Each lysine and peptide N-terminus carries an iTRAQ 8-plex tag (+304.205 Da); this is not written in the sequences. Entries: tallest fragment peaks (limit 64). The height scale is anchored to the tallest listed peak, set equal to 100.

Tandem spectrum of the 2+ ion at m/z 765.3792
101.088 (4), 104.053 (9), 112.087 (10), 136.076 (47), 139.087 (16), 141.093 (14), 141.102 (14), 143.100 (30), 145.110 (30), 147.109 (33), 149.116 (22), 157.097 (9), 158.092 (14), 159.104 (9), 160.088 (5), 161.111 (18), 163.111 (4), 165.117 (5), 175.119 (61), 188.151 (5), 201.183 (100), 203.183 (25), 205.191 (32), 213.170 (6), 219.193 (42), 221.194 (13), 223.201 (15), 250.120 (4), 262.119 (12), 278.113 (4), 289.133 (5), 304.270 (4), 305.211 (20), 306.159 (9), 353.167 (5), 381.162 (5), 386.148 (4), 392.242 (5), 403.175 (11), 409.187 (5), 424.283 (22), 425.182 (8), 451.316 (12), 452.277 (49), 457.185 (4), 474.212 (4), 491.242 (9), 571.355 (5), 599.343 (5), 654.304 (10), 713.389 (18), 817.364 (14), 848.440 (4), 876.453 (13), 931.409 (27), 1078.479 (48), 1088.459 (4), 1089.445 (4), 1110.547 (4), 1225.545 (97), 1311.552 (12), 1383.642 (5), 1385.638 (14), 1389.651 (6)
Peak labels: 175.119 = y1 | 306.159 = y2 | 491.242 = y4 | 654.304 = y5 | 817.364 = y6 | 409.187 = y6^2 | 931.409 = y7 | 1078.479 = y8 | 452.277 = b1 | 599.343 = b2 | 713.389 = b3 | 876.453 = b4 | 1110.547 = b6 | 158.092 = y1-17 | 289.133 = y2-17 | 403.175 = y3-17 | 474.212 = y4-17 | 424.283 = a1 | 571.355 = a2 | 425.182 = int. FNY | 104.053 = imm. M | 112.087 = imm. R-17 | 136.076 = imm. Y | 305.211 = cleaved tag
Potential peptides:
  FFNYYANMR (99%)
PTMs: only the fixed ones
Error: -0.1 ppm
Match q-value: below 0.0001
Protein's organism: Acanthochromis polyacanthus

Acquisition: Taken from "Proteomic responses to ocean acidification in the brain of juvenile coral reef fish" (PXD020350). Organism of origin: Acanthochromis polyacanthus. Sample details: material: whole brain; time: juvenile, 5 weeks old; extract: protein, tryptic peptides, SCX fractionated; mixed channels: control and elevated CO2 (short-term, long-term, inter-generational) for sensitive and tolerant parental phenotypes. Proteolysis was carried out with trypsin. Instrument used: Q Exactive HF.